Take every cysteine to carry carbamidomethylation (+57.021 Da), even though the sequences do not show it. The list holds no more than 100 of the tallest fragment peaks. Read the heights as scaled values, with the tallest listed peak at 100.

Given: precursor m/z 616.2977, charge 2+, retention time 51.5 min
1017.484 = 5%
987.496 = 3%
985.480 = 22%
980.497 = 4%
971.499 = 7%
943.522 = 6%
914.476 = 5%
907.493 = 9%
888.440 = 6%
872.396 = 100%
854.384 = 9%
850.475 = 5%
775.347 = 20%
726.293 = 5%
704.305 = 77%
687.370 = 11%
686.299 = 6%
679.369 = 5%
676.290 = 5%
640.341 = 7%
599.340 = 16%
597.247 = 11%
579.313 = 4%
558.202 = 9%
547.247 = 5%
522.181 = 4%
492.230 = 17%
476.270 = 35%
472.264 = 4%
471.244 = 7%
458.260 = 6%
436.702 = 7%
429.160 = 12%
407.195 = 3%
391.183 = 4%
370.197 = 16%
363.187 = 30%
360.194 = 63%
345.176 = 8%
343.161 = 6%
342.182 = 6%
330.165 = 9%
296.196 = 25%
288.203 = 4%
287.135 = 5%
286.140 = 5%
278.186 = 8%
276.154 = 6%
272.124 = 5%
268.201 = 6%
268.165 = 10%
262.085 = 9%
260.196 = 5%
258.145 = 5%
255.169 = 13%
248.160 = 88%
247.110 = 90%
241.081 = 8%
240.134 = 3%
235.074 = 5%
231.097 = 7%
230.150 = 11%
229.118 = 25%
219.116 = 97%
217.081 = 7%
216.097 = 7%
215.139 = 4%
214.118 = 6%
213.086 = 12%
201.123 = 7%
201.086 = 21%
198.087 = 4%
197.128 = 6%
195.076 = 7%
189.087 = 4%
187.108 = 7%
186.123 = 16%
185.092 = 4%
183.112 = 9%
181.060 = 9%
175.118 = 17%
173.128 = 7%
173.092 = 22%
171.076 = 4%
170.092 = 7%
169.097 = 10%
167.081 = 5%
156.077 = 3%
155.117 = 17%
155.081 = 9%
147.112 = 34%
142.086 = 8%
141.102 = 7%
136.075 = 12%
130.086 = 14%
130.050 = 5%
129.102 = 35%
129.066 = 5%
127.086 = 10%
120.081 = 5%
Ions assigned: {"129.102": "y1-H2O", "130.086": "y1-NH3", "141.102": "int. PA-CO", "147.112": "y1", "169.097": "int. PA", "183.112": "b2-CH4SO", "185.092": "int. PD-CO", "189.087": "int. DT-CO", "213.086": "int. PD", "217.081": "int. DT", "219.116": "a2", "247.110": "b2", "258.145": "y2-H2O", "276.154": "y2", "296.196": "b3-CH4SO", "342.182": "b3-H2O", "360.194": "b3", "391.183": "y3", "429.160": "int. PDTD", "436.702": "y8^2+", "492.230": "y4", "558.202": "int. PDTDE", "597.247": "int. PAPDTD", "686.299": "y6-H2O", "704.305": "y6", "775.347": "y7", "854.384": "y8-H2O", "872.396": "y8", "985.480": "y9"}
Proposed sequence: M(+15.99)VLPAPDTDEK
Conf.: 99%
Modifications: oxidation on M1
Molecular formula: C52H86N12O20S
Calculated mass: 1230.5802 Da
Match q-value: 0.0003
Protein: Stalled ribosome sensor GCN1 (GCN1, Q92616)
Precursor neutral mass: 1230.581 Da
Peptide ends: one end was not made by the enzyme
Residues the ladder does not order: M1-V2, P6-D7

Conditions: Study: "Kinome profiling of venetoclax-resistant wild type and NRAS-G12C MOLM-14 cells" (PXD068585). The sample was taken from Homo sapiens. The sample: strain: MOLM-14; material: cells; genotype: NRAS G12C; extract: multiplexed kinase inhibitor bead enrichment. enzyme=trypsin. For these measurements the instrument was Q Exactive HF and fragmentation was done by HCD.